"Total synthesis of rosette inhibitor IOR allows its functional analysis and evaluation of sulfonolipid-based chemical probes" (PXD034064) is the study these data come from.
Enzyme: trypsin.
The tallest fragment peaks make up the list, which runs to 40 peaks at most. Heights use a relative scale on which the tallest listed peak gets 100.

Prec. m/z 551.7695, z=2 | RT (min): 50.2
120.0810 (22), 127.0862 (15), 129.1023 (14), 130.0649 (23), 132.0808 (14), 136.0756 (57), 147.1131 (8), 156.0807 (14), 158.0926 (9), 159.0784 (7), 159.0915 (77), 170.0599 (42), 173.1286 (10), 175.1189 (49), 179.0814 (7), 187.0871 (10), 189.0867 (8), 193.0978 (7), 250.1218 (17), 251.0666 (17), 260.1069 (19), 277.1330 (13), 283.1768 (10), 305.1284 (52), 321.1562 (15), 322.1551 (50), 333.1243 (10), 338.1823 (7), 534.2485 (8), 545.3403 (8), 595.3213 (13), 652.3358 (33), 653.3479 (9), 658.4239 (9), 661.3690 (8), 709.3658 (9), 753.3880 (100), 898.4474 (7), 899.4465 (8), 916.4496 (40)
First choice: WYTGSGIYR (99%)
Chemical formula: C52H71N13O14 | Calculated monoisotopic mass: 1101.5243 Da | Error: +0.1 ppm | Share of listed intensity explained: 54% | Bonds covered: 6 of 8 | Protein's organism: Echinicola pacifica | Observed mass: 1101.524 Da
Fragment matches: 175.12 [y1] | 338.18 [y2] | 595.32 [y5] | 652.34 [y6] | 753.39 [y7] | 916.45 [y8] | 158.09 [y1-NH3] | 321.16 [y2-NH3] | 898.45 [y8-H2O] | 322.16 [a2] | 136.08 [Imm-Y] | 159.09 [Imm-W] | 899.45 [y8-H2O iso1]